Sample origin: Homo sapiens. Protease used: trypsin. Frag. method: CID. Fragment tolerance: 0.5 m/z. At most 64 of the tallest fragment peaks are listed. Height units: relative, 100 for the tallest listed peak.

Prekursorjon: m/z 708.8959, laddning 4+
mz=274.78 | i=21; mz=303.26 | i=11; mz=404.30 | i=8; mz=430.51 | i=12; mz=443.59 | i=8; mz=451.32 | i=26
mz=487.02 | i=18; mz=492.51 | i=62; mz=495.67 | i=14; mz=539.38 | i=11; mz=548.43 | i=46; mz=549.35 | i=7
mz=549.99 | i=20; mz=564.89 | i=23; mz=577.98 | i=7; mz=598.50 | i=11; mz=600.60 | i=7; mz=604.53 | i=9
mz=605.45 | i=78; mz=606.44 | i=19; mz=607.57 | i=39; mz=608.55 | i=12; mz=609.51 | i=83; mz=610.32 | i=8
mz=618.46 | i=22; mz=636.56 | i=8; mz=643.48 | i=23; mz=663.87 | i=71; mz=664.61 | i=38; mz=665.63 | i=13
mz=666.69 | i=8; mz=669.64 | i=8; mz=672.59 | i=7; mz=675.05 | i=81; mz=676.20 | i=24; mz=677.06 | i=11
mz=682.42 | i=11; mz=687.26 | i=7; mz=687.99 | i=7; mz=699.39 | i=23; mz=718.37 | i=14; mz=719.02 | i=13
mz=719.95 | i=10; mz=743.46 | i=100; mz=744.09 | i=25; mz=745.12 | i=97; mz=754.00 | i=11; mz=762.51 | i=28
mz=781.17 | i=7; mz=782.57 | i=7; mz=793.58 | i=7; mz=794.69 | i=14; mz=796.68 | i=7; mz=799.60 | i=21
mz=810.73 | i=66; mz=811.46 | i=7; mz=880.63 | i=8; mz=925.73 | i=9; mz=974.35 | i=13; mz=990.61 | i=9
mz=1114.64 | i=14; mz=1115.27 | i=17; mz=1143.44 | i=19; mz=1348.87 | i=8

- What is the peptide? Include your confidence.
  {"(tmtpro)-DLQESISSAISALDDPPLAGPK(tmtpro)": "99%"}

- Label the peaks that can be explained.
  274.78 y2(2+), 303.26 y3(2+), 451.32 y1, 492.51 y7(2+), 548.43 y2, 549.35 y2+i, 549.99 y8(2+), 605.45 y3, 606.44 y3+i, 607.57 y9(2+), 643.48 b3-18, 663.87 y10(2+), 675.05 b10(2+), 699.39 y11(2+), 718.37 b11(2+), 745.12 b12-18(2+), 754.00 b12(2+), 799.60 y13(2+), 810.73 b13(2+), 925.73 b15(2+), 974.35 b16(2+), 990.61 b6, 1114.64 b19(2+), 1143.44 b20(2+), 1348.87 b10

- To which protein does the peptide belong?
  Proline-rich protein 12 (PRR12, Q9ULL5), residues 1393 to 1414.

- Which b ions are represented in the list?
  b6, b10, b11, b12, b13, b15, b16, b19 and b20.

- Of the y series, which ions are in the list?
  y1, y2, y3, y7, y8, y9, y10, y11 and y13.